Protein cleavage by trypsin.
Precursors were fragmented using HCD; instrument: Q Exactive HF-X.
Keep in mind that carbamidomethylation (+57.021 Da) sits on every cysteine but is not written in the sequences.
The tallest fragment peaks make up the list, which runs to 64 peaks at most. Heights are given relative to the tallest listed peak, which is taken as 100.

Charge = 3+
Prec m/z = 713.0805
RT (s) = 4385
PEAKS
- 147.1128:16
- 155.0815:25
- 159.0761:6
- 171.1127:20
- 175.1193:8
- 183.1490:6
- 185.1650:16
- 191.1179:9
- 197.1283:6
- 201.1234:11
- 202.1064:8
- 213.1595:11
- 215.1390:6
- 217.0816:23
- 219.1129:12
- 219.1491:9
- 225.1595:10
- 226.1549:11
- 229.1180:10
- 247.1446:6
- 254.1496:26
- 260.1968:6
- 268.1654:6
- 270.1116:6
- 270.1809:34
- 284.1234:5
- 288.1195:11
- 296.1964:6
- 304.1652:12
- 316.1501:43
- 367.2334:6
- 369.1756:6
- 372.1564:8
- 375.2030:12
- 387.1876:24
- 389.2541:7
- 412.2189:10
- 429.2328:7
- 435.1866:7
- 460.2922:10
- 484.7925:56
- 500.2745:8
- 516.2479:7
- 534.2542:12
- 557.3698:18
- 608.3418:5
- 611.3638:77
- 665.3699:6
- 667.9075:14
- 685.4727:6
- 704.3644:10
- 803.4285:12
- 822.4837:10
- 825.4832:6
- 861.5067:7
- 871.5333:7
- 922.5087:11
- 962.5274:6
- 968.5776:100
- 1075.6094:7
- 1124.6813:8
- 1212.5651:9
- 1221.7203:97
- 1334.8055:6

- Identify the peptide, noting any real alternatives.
  LGVFASEVIPGVPGEKPVTIK, firm, 99%

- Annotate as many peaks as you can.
  147.11 → y(1)
155.08 → internal PG
159.08 → internal AS
171.11 → b(2)
185.17 → internal VI-CO
191.12 → internal FA-CO
197.13 → internal VP
201.12 → internal VT
213.16 → internal VI
215.14 → internal TI
217.08 → internal SE
219.11 → internal FA
219.15 → internal VF-CO
226.15 → internal KP
229.12 → internal EV
247.14 → internal VF
254.15 → internal PGV
260.20 → y(2)
268.17 → internal IPG
270.18 → b(3)
284.12 → internal PGE
288.12 → internal ASE
304.17 → internal GVF
316.15 → internal SEV
367.23 → internal VIPG
375.20 → internal GVFA
387.19 → internal ASEV
412.22 → internal PGEK
429.23 → internal SEVI
435.19 → internal FASE
484.79 → y(9)^2
557.37 → y(5)
608.34 → internal PGEKPV
611.36 → y(12)^2
667.91 → y(13)^2
704.36 → b(7)
803.43 → b(8)
825.48 → y(16)^2
871.53 → y(8)
968.58 → y(9)
1221.72 → y(12)
1334.81 → y(13)

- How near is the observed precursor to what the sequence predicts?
  The calculated m/z comes out at 713.0804, for an error of +0.1 ppm.

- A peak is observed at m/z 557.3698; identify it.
  You are looking at y(5) at m/z 557.3698, which corresponds to the last 5 residues (PVTIK), charge 1+.